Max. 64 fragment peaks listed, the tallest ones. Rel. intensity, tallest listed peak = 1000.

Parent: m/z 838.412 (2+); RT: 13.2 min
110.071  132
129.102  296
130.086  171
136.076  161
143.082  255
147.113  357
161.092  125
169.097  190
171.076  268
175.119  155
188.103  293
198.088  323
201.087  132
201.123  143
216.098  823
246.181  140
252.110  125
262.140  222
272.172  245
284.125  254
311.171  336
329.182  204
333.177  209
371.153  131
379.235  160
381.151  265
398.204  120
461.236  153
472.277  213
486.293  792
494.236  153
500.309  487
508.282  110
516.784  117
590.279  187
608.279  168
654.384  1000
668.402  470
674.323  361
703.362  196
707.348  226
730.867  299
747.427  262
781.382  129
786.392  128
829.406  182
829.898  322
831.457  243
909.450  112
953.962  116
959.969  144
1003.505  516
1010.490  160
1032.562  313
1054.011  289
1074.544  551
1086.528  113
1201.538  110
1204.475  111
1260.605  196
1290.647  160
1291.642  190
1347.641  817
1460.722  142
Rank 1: NTISE(cam)AGDKLEQADK (probable)
Formula: C68H114N20O29 | Monoisotopic mass: 1674.8061 Da | Bond coverage: 13 of 14 | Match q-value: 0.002 | Stretches of unproven order: G7-D8
Peak assignments:
110.071  132 (none)
129.102  296 (y1-H2O)
130.086  171 (y1-NH3)
136.076  161 (none)
143.082  255 (none)
147.113  357 (y1)
161.092  125 (none)
169.097  190 (none)
171.076  268 (none)
175.119  155 (none)
188.103  293 (a2)
198.088  323 (b2-H2O)
201.087  132 (none)
201.123  143 (IS internal)
216.098  823 (b2)
246.181  140 (none)
252.110  125 (none)
262.140  222 (y2)
272.172  245 (none)
284.125  254 (none)
311.171  336 (b3-H2O)
329.182  204 (b3)
333.177  209 (y3)
371.153  131 (none)
379.235  160 (none)
381.151  265 (none)
398.204  120 (b4-H2O)
461.236  153 (y4)
472.277  213 (none)
486.293  792 (none)
494.236  153 (none)
500.309  487 (none)
508.282  110 (none)
516.784  117 (none)
590.279  187 (y5)
608.279  168 (none)
654.384  1000 (none)
668.402  470 (none)
674.323  361 (y12++)
703.362  196 (y6)
707.348  226 (none)
730.867  299 (y13++)
747.427  262 (none)
781.382  129 (y14++)
786.392  128 (none)
829.406  182 (parent-H2O++)
829.898  322 (parent-NH3++)
831.457  243 (y7)
909.450  112 (none)
953.962  116 (none)
959.969  144 (none)
1003.505  516 (y9)
1010.490  160 (none)
1032.562  313 (none)
1054.011  289 (none)
1074.544  551 (y10)
1086.528  113 (none)
1201.538  110 (none)
1204.475  111 (none)
1260.605  196 (y11)
1290.647  160 (none)
1291.642  190 (none)
1347.641  817 (y12)
1460.722  142 (y13)

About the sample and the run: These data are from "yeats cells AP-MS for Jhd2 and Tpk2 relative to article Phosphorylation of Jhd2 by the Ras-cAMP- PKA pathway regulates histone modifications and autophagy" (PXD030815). The sample is from Saccharomyces cerevisiae. Recorded for this sample: material: affinity-purified protein complexes from cell lysate; medium: YPD rich medium; time: grown to OD600 1.0; extract: anti-FLAG or IgG bead affinity purification, on-bead trypsin digest. Cleavage enzyme: trypsin. The spectra come from Q Exactive HF, and fragmentation was by HCD.